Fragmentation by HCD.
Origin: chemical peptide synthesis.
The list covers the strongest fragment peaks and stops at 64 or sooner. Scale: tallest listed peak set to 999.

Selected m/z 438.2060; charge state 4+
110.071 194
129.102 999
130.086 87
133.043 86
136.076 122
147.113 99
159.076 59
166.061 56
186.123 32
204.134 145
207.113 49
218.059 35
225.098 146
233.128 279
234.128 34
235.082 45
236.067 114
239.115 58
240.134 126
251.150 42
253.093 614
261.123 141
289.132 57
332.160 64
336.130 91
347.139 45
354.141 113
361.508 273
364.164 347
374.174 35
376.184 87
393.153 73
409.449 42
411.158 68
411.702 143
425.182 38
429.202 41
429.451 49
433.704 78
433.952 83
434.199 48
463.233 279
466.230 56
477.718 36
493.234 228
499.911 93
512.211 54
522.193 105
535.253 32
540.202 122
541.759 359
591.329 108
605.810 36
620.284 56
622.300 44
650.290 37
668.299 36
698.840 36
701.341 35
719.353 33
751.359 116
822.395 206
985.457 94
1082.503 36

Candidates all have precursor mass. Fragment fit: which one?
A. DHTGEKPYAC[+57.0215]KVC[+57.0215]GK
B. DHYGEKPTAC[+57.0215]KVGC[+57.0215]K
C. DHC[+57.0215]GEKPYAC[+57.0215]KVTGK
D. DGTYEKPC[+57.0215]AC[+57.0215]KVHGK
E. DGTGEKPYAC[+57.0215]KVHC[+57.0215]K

DHTGEKPYAC[+57.0215]KVC[+57.0215]GK, option A. Matched b and y ions stand at 23 for A, 10 for B, 4 for C, 2 for D and 1 for E.

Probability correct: 99%
Annotated peaks: 129.102 [y1-H2O] | 253.093 [b2] | 541.759 [y9 2+] | 364.164 [y3] | 233.128 [int PY-CO] | 463.233 [y4] | 361.508 [y9 3+] | 493.234 [y8 2+] | 822.395 [y7] | 110.071 [imm H] | 225.098 [a2] | 204.134 [y2] | 411.702 [y7 2+] | 261.123 [int PY] | 540.202 [b5] | 136.076 [imm Y] | 751.359 [y6] | 354.141 [b3] | 591.329 [y5] | 522.193 [b5-H2O] | 147.113 [y1] | 985.457 [y8] | 499.911 [y13 3+] | 336.130 [b3-H2O] | 130.086 [y1-NH3] | 376.184 [y6 2+] | 133.043 [imm C(cam)] | 433.952 [prec-NH3 4+] | 433.704 [prec-H2O 4+] | 393.153 [b4-H2O] | 411.158 [b4] | 332.160 [int PYA] | 159.076 [int TG] | 239.115 [int HT] | 289.132 [int C[+57.0215]K] | 466.230 [y12 3+] | 620.284 [int PYAC[+57.0215]K] | 512.211 [a5] | 434.199 [prec-NH3 4+ isotope] | 235.082 [b2-H2O] | 347.139 [y3-NH3] | 409.449 [y14 4+] | 650.290 [b6-H2O] | 668.299 [b6] | 605.810 [y10 2+] | 1082.503 [y9] | 698.840 [y12 2+] | 374.174 [b7-H2O 2+] | 218.059 [int C[+57.0215]G] | 719.353 [int PYAC[+57.0215]KV] | 186.123 [y2-H2O]